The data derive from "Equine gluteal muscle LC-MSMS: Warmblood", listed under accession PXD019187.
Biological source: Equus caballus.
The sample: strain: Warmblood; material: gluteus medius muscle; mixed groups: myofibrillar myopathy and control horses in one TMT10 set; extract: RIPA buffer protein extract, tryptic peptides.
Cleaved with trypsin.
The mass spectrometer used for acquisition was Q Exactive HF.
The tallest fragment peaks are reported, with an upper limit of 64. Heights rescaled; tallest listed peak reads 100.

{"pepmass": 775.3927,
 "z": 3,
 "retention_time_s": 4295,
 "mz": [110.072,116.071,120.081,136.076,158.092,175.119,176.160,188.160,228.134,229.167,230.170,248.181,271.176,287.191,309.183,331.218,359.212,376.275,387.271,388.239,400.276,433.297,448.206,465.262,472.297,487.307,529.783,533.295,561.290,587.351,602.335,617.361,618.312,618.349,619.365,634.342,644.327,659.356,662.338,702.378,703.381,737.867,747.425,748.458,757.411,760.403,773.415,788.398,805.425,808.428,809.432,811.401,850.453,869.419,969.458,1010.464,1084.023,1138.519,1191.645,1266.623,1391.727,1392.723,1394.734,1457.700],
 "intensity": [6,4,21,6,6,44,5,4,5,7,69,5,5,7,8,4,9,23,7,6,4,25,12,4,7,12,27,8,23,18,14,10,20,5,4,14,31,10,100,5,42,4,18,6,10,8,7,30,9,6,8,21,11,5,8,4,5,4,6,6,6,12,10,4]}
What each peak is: imm. F 120.081, y1-17 158.092, y1 175.119, intact tag 230.170, y2-17 271.176, b1 287.191, y3 387.271, b2 388.239, y8^2+ 465.262, b3 487.307, y9^2+ 529.783, y5 587.351, y6 702.378, b5 703.381, y13^2+ 737.867, y7 773.415, y14^2+ 811.401, b6 850.453, b14^2+ 869.419, b16^2+ 969.458, b10 1266.623, y13-17 1457.700
Sequence: (+229.16)-GTVTDFPGFDERADAEVLR
Conf.: high, 99%
Lower-ranked matches: none close
Molecular formula: C99[13C]4H159N26[15N]O34
Monoisotopic mass: 2323.1647 Da
Precursor error: -3.6 ppm
From protein: Annexin (ANXA5, A0A3Q2I5B6)
Location: 36-54
Protein's organism: Equus caballus
Precursor neutral mass: 2323.156 Da